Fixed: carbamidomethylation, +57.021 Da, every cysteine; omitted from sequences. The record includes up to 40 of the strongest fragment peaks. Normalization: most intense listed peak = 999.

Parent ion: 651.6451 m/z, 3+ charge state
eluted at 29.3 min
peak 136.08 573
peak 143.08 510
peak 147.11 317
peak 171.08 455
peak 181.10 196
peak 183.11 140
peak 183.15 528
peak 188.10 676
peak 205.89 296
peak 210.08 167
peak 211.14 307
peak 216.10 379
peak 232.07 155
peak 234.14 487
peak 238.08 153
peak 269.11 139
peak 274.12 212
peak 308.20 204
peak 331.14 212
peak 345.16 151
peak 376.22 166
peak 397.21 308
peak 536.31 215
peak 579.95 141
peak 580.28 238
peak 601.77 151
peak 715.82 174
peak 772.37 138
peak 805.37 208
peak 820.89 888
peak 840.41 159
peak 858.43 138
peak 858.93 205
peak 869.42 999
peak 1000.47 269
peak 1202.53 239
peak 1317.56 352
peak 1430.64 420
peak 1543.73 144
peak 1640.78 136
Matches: {"NTPPILDSDGTYFLYSK with a sodium ion in place of a proton (+21.982 Da); the site is not settled": "90%"}
Measured neutral mass: 1951.913 Da
Fragment ions: 136.08 = immonium Y; 147.11 = y1; 183.15 = internal-PI-CO; 188.10 = a2; 211.14 = internal-PI; 216.10 = b2; 234.14 = y2; 308.20 = internal-PPI; 397.21 = y3; 536.31 = internal-PPILD; 579.95 = y15+++; 580.28 = y15+++ iso1; 601.77 = y10++; 715.82 = y12++; 772.37 = y13++; 820.89 = y14++; 869.42 = y15++; 1202.53 = y10; 1317.56 = y11; 1430.64 = y12; 1543.73 = y13; 1640.78 = y14

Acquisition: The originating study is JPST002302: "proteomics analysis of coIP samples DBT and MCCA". The material is from Mus musculus. Experimental condition: genotype: wild type; treatment: IgG control pull-down. The peptides result from digestion with trypsin. How were the spectra acquired? On Q Exactive, using HCD.